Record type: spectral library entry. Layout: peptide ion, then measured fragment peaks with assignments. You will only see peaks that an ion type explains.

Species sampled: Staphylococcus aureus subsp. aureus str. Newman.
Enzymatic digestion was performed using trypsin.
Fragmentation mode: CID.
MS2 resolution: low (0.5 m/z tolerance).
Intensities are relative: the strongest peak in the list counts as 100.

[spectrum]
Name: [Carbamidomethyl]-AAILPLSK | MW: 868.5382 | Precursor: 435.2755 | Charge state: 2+
130.11		3 y1-NH3
147.05		9 y1
172.09		23 a2
200.05		33 b2
313.15		16 b3
347.26		3 y3
426.44		49 precursor-H2O^2
444.32		12 y4
445.37		2 y4 isotope
557.44		27 y5
558.40		6 y5 isotope
670.50		100 y6
671.46		35 y6 isotope
741.57		6 y7
742.52		2 y7 isotope
Probability correct: 85%